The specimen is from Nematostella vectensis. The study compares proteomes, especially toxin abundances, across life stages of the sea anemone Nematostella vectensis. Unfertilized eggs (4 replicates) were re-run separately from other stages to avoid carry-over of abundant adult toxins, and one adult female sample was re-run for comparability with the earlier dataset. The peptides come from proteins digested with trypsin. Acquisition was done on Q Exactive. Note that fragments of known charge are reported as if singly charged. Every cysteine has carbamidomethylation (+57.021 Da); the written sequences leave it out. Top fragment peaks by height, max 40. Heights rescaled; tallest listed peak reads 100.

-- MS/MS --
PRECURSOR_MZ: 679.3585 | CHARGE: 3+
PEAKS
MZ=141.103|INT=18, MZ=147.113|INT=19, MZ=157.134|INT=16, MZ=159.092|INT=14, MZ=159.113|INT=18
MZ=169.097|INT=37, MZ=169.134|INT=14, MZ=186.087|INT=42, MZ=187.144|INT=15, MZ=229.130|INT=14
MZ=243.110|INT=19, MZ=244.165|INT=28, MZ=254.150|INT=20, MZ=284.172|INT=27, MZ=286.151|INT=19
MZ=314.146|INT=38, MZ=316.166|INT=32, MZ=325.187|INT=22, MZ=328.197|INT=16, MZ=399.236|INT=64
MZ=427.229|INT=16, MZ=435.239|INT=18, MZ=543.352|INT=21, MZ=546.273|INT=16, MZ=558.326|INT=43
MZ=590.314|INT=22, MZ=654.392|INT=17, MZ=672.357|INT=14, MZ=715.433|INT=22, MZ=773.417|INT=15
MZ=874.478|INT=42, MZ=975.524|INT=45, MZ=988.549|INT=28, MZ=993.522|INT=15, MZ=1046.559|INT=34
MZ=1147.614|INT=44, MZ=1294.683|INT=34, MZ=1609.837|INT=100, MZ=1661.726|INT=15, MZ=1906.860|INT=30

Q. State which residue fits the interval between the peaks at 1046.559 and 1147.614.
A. The two peaks differ by 101.055; this matches threonine (T), residue mass 101.048.

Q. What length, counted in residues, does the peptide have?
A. The peptide is 21 residues long.

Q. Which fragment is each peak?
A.
* 141.103 = int PA-CO
* 147.113 = y(1)
* 169.097 = int PA
* 186.087 = b(3)
* 243.110 = int GGAG
* 284.172 = y(2)
* 286.151 = a(5)
* 314.146 = b(5)
* 316.166 = int PAF
* 399.236 = a(6)
* 427.229 = b(6)
* 654.392 = y(6)
* 874.478 = y(8)
* 975.524 = y(9)
* 1046.559 = y(10)
* 1147.614 = y(11)
* 1294.683 = y(12)
* 1609.837 = y(15)

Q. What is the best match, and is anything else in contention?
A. AGGAGIPAFFTATGYGTLVHK (confident, 99%)

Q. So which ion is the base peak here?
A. At m/z 1609.837 the ion is y(15), which denotes the last 15 residues (PAFFTATGYGTLVHK), charge 1+.

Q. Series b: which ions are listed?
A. b3, b5 and b6.

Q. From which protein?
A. Succinyl-CoA:3-ketoacid-coenzyme A transferase (NEMVEDRAFT_v1g180278, A7RNT1), residues 147 to 167.